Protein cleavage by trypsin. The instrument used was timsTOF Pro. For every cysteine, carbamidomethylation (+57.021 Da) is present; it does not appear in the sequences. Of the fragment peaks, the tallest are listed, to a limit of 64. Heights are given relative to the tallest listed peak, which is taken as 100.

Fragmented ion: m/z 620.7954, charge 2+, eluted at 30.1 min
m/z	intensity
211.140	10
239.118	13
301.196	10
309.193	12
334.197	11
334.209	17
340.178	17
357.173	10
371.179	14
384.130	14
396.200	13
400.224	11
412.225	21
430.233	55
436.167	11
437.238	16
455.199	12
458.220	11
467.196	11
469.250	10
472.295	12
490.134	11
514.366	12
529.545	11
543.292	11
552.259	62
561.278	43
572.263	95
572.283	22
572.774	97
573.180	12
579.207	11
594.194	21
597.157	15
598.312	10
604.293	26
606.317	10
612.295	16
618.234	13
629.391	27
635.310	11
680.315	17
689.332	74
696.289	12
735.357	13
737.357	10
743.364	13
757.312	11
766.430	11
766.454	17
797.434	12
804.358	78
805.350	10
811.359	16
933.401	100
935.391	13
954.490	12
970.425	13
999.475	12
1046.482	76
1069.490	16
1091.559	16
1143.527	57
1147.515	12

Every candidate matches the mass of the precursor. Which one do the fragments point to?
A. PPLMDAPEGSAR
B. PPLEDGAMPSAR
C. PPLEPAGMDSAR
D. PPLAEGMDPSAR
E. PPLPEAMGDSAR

B. Matches among the b and y ions: 4 for A, 12 for B, 6 for C, 6 for D and 4 for E.

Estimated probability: 99%
Labelled peaks: 430.233 = y4, 561.278 = y5, 689.332 = y7, 804.358 = y8, 933.401 = y9, 467.196 = y9++, 1046.482 = y10, 1143.527 = y11, 572.283 = y11++, 437.238 = b4, 552.259 = b5, 680.315 = b7, 811.359 = b8, 412.225 = y4-H2O, 612.295 = precursor-NH3++, 211.140 = int(PL)